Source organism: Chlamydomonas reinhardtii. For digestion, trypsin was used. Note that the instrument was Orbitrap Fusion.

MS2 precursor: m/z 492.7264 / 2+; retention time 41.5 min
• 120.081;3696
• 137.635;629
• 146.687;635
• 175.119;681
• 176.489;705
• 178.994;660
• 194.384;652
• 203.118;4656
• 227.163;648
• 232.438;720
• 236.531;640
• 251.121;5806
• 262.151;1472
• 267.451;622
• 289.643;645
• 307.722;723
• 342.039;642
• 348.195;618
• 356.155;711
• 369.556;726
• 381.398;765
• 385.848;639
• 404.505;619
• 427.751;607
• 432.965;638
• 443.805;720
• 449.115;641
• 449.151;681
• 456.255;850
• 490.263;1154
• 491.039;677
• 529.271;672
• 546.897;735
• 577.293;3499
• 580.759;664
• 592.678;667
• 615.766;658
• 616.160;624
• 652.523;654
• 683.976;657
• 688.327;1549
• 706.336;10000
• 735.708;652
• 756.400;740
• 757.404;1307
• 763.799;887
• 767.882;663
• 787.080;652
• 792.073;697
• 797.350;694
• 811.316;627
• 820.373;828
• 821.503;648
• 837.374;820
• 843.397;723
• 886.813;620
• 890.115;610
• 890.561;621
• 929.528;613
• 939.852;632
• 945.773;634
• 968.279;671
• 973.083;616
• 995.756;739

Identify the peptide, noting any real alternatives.
FMESVESR
Confidence: 0.99

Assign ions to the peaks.
y1 175.119, y2 262.151, y4 490.263, y5 577.293, y6 706.336, y7 837.374, y6-H2O 688.327, a2 251.121, immonium F 120.081

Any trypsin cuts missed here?
Missed cleavages: none.